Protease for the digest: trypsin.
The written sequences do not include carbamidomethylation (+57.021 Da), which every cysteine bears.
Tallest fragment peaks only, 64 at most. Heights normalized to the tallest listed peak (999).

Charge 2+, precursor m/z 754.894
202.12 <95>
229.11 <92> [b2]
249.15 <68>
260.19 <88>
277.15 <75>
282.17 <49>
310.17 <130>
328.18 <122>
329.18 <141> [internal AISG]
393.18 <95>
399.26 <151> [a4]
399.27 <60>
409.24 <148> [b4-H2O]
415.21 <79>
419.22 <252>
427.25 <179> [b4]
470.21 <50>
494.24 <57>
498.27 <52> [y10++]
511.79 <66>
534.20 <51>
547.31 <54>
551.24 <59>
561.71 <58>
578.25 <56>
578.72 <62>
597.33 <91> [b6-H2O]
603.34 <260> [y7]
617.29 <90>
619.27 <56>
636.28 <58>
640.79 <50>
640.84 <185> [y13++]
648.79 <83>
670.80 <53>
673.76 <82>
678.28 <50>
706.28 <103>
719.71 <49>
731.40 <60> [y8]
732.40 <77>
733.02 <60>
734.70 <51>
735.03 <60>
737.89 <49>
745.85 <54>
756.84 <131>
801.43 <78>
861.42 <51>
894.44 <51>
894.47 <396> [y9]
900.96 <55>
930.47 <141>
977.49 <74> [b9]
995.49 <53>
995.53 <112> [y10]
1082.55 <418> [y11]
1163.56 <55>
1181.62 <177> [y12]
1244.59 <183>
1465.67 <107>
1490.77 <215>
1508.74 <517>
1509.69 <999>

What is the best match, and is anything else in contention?
EVVVSTYQAISGAGK [0.99]

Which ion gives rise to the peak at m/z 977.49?
Assignment for m/z 977.49: b9, i.e. the first 9 residues (EVVVSTYQA), charge 1+.

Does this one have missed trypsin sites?
None were missed.